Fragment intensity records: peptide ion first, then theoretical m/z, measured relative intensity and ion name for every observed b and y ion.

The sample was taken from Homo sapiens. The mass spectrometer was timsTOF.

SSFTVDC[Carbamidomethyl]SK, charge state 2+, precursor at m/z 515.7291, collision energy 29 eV
234.145 105 y2
322.140 52 b3
394.175 203 y3
423.187 64 b4
509.202 100 y4
608.271 930 y5
637.283 14 b6
709.319 999 y6
797.313 34 b7
856.387 432 y7
943.419 33 y8

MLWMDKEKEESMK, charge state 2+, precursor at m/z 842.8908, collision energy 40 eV
278.153 468 y2
365.185 712 y3
431.211 999 b3
494.228 617 y4
623.271 935 y5
1008.503 553 y8
1254.570 319 y10
1320.596 446 b10

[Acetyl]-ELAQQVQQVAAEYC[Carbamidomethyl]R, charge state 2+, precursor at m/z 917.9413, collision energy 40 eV
285.145 666 b2
356.182 790 b3
484.240 771 b4
498.213 733 y3
612.299 799 b5
627.255 438 y4
698.293 533 y5
711.367 733 b6
769.330 752 y6
839.426 685 b7
868.398 999 y7
967.484 428 b8
996.457 571 y8
1066.553 276 b9
1124.515 314 y9
1137.590 666 b10
1208.627 295 b11
1223.584 333 y10
1337.670 380 b12
1479.701 342 y12

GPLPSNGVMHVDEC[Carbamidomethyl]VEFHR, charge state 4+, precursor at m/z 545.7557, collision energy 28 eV
459.246 999 y3
588.289 343 y4
664.296 359 y10^2
687.357 492 y5
729.816 718 y11^2
847.388 507 y6
864.883 773 y14^2
908.399 741 y15^2
1091.458 398 y8
1327.585 226 y10

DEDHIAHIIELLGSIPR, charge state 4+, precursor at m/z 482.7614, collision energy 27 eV
272.172 318 y2
409.675 573 b7^2
466.217 986 b8^2
472.288 999 y4
522.759 426 b9^2
529.309 585 y5
587.280 903 b10^2
624.377 401 y11^2
643.822 535 b11^2
681.284 401 b6
818.343 452 b7
931.427 223 b8
1286.638 426 b11

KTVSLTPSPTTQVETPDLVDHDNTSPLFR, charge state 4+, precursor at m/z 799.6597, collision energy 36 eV
416.250 506 b4
475.241 631 y8^2
529.334 300 b5
532.324 256 y4
557.311 549 b11^2
601.283 680 y10^2
619.356 575 y5
621.340 262 b12^2
630.382 793 b6
650.818 768 y11^2
670.875 793 b13^2
727.435 705 b7
735.396 762 b14^2
813.400 861 y14^2
814.467 312 b8
863.923 637 y15^2
928.445 587 y16^2
949.474 281 y8
977.979 999 y17^2
1012.567 169 b10
1042.008 337 y18^2
1055.549 412 b20^2
1086.533 219 y9
1092.532 244 y19^2
1113.615 512 b11
1143.056 506 y20^2
1201.560 281 y10
1241.674 493 b12
1300.628 325 y11
1334.148 368 y24^2
1340.742 412 b13

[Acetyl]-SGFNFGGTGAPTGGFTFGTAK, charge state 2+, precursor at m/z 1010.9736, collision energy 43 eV
218.150 562 y2
376.219 319 y4
448.183 937 b4
523.287 611 y5
595.251 798 b5
624.335 562 y6
652.273 520 b6
709.294 465 b7
810.342 243 b8
828.425 229 y8
867.363 527 b9
885.446 389 y9
938.400 534 b10
1083.547 999 y11
1154.584 520 y12
1211.605 389 y13
1312.653 270 y14
1369.675 597 y15
1426.696 229 y16
1573.765 229 y17

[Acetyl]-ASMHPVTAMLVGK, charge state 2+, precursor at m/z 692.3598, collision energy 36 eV
204.134 289 y2
303.203 366 y3
416.287 443 y4
469.186 380 b4
547.327 267 y5
566.239 253 b5
665.308 626 b6
719.412 239 y7
837.392 366 b8
915.533 999 y9
968.433 457 b9
1052.592 640 y10
1081.517 506 b10
1180.585 401 b11
1183.633 506 y11
1237.607 274 b12

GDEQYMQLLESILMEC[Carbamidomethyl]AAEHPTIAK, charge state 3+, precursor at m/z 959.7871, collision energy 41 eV
302.098 455 b3
430.157 645 b4
529.334 607 y5
593.220 474 b5
613.795 961 y11^2
666.393 474 y6
679.316 816 y12^2
724.261 278 b6
792.400 487 y14^2
795.436 480 y7
835.916 582 y15^2
852.319 967 b7
900.437 392 y16^2
937.510 582 y9
956.979 999 y17^2
965.403 449 b8
1013.521 443 y18^2
1077.550 493 y19^2
1078.487 430 b9
1097.541 550 y10
1143.071 196 y20^2
1224.602 929 y21^2
1226.583 436 y11
1288.631 297 y22^2
1357.624 398 y12
1470.708 183 y13

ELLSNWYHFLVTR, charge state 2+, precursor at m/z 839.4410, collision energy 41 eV
243.134 325 b2
276.167 314 y2
356.218 420 b3
375.235 227 y3
443.250 352 b4
488.319 333 y4
557.293 443 b5
635.388 999 y5
743.372 575 b6
772.446 469 y6
906.436 110 b7
935.510 651 y7
1043.495 443 b8
1121.589 643 y8
1190.563 117 b9
1235.632 284 y9
1303.647 182 b10
1322.664 783 y10
1402.715 166 b11
1435.748 254 y11

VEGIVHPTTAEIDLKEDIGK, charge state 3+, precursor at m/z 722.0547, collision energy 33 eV
229.118 317 b2
286.140 592 b3
317.218 464 y3
399.224 502 b4
401.737 833 y7^2
432.245 502 y4
459.251 317 y8^2
467.753 649 b9^2
498.292 350 b5
503.272 587 b10^2
515.793 516 y9^2
561.288 464 y5
567.793 544 b11^2
580.314 473 y10^2
615.832 336 y11^2
624.335 724 b12^2
635.351 663 b6
681.849 170 b13^2
689.383 535 y6
716.880 620 y13^2
732.404 294 b7
765.406 734 y14^2
802.438 303 b15^2
802.467 284 y7
833.452 360 b8
833.936 421 y15^2
866.959 497 b16^2
883.470 999 y16^2
917.494 194 y8
924.473 677 b17^2
934.499 142 b9
968.523 791 y18^2
981.015 492 b18^2
1005.536 336 b10
1009.526 294 b19^2
1030.578 270 y9
1033.044 275 y19^2
1134.579 383 b11
1230.658 322 y11
1247.663 133 b12
1362.690 298 b13
1529.806 175 y14

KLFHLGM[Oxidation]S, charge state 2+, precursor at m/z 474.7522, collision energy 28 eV
253.085 241 y2
310.107 367 y3
389.255 402 b3
423.191 522 y4
526.314 788 b4
560.250 356 y5
639.398 412 b5
696.419 346 b6
707.318 919 y6
820.402 999 y7
843.455 482 b7

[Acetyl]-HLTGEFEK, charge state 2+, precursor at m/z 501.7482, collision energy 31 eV
276.155 318 y2
293.161 569 b2
394.208 153 b3
423.224 295 y3
451.230 280 b4
552.266 292 y4
580.273 236 b5
609.288 186 y5
710.336 999 y6
727.341 112 b6
823.420 348 y7
856.384 286 b7